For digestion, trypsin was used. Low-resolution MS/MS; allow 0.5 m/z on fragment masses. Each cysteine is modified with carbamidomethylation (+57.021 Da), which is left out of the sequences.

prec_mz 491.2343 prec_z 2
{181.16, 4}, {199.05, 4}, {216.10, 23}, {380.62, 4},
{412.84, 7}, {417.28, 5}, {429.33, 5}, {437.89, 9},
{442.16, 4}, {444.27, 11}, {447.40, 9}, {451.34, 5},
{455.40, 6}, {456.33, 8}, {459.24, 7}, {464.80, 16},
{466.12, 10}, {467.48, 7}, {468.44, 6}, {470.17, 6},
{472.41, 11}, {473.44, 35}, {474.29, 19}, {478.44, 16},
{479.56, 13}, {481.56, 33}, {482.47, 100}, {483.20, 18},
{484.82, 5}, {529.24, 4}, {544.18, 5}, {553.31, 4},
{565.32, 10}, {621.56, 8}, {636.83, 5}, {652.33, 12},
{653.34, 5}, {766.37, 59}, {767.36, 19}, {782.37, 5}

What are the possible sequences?
#1 SQNSSPFSK (0.99)

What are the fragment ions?
prec-H2O++ at 482.47, y7 at 766.37, b2 at 216.10, y7 M+1 at 767.36, prec-NH3++ at 483.20, y4 at 478.44, y6 at 652.33, y5 at 565.32, y6 M+1 at 653.34, b4 at 417.28, b2-NH3 at 199.05

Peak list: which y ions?
y4, y5, y6 and y7.

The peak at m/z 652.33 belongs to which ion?
The peak at m/z 652.33 comes from y6, that is, the last 6 residues (SSPFSK), charge 1+.

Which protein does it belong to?
protein kinase C (A0A8W8KLA2), residues 318 to 326; the same sequence is also encoded elsewhere (other genes: 1).

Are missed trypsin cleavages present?
The peptide contains none.